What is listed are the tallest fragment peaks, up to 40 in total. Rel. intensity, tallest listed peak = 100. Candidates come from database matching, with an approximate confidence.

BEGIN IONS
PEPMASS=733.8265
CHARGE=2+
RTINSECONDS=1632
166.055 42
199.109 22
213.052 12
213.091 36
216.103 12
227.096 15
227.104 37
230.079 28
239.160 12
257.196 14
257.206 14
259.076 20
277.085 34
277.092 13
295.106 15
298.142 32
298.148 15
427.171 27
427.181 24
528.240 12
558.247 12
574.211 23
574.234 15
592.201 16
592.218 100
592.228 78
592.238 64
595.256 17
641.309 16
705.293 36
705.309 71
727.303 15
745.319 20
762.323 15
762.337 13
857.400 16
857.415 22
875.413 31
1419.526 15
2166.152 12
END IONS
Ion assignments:
166.055	y1
592.228	y5
705.309	y6
230.079	b2
558.247	b5
762.337	b7
875.413	b8
277.085	y2-H2O
574.211	y5-H2O
641.309	y6-CH4SO
213.052	b2-NH3
745.319	b7-NH3
857.415	b8-H2O
427.181	internal PEAE
Call: NDSQLGFLPEAEM(ox) (fairly confident)
Modifications: oxidation on M13 | Formula: C62H95N15O24S | Monoisotopic mass: 1465.6395 Da | Source protein: High affinity cationic amino acid transporter 1 (SLC7A1, P30825) | Location: 462-474 | Protein's organism: Homo sapiens | Neutral mass: 1465.638 Da | Order taken from the database: N1-D2, S3-L5, G6-F7, P9-E12

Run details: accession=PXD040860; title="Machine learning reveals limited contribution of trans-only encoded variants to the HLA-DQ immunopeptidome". Sample origin: Homo sapiens. Conditions of this sample: run type: fraction series; strain: IHW09084; material: HLA-homozygous B lymphoblastoid cells; medium: RPMI with 15% fetal bovine serum and sodium pyruvate; extract: HLA-DQ-bound peptides (SPVL3 antibody affinity eluate); fraction: RP-HPLC fraction 24. No protease was added before measurement. Acquisition was done on TripleTOF 5600.